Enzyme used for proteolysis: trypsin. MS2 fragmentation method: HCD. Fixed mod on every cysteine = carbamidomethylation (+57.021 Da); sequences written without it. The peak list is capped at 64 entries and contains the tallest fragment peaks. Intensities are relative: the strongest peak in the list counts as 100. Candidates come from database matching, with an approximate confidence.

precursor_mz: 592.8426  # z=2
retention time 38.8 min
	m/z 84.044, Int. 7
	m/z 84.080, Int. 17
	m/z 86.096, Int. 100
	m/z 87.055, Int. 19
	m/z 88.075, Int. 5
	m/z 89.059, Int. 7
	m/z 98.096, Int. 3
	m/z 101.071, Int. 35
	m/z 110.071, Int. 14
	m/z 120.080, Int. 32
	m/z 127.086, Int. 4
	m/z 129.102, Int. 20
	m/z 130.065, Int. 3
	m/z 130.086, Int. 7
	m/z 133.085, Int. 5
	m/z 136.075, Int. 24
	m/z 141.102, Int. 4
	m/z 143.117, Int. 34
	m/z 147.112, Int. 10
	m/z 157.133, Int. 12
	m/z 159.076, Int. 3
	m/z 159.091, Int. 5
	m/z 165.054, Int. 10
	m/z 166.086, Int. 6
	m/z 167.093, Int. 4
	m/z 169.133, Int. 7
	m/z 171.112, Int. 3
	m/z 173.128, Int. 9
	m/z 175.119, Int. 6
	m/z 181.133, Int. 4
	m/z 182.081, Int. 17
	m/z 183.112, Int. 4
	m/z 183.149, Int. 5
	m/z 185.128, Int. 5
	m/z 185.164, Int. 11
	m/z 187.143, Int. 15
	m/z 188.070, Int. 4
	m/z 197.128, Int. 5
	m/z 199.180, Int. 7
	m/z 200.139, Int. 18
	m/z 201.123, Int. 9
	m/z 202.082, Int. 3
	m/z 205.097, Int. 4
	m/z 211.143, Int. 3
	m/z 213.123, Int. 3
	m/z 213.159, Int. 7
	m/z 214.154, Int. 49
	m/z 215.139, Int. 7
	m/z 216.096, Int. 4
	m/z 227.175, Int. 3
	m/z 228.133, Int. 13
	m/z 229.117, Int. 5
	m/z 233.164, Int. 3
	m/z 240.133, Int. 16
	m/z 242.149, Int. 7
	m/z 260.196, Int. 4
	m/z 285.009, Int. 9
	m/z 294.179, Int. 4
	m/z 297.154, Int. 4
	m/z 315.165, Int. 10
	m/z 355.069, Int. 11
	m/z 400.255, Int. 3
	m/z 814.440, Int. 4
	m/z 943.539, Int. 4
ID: unidentified
Neutral mass: 1183.671 Da